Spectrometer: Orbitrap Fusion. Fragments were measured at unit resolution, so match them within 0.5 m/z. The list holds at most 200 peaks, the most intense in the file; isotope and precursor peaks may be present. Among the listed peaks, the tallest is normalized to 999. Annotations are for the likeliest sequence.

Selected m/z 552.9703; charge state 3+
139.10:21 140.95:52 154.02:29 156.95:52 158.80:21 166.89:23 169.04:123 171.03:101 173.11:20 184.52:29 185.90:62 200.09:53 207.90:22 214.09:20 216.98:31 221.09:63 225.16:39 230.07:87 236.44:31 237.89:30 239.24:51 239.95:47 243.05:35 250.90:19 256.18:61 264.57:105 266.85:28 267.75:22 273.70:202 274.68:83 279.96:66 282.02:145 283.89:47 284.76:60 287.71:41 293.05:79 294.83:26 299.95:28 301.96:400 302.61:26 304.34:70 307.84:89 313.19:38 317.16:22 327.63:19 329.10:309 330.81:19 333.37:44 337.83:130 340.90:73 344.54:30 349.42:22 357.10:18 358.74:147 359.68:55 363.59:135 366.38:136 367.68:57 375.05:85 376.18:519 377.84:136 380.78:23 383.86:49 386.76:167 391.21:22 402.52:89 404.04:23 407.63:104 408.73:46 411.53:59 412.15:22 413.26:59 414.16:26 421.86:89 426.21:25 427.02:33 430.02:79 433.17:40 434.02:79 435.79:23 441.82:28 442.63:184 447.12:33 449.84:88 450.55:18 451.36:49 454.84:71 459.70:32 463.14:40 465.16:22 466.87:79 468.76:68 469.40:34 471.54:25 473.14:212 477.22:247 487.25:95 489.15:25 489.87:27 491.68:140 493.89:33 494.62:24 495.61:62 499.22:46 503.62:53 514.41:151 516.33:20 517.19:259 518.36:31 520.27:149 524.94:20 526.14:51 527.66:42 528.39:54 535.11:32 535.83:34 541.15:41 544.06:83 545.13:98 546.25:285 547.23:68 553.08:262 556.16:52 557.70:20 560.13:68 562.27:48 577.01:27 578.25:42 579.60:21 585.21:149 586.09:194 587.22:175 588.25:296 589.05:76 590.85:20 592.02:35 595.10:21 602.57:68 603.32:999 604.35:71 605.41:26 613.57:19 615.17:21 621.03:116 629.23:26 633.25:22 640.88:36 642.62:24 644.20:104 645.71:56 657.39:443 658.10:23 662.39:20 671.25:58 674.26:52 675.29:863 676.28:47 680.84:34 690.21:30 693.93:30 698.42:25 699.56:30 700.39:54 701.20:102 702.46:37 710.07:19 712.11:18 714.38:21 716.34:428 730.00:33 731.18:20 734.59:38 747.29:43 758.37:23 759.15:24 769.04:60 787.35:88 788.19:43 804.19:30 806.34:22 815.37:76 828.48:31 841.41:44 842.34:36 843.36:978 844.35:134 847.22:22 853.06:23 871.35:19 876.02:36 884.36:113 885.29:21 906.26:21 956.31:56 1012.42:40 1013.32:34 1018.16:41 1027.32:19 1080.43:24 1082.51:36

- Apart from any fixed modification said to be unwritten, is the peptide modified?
  Yes, this peptide has a TMT 6/10/11-plex tag on the N-terminus, phosphorylation on S10 and a TMT 6/10/11-plex tag on K12.

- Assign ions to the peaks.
  y1	376.18
y2	477.22
y3	644.20
y4	701.20
y5^2	407.63
y7^2	491.68
b1	317.16
b3	517.19
b4	588.25
b5	675.29
b6^2	386.76
b7	843.36
y3-H3PO4	546.25
y3-H3PO4^2	273.70
y4-H3PO4	603.32
y5-H3PO4	716.34
y5-H3PO4^2	358.74
y6-H3PO4	787.35
b6-H2O^2	377.84
b10-H3PO4	1082.51
precursor-H3PO4^3	520.27
b3+i	518.36
y3-H3PO4+i	547.23
b4+i	589.05
y4-H3PO4+i	604.35
b5+i	676.28
y6-H3PO4+i	788.19
b7+i	844.35

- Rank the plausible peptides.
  {"[+229.1629]-SLSASPALGS[+79.9663]TK[+229.1629]": "fairly high"}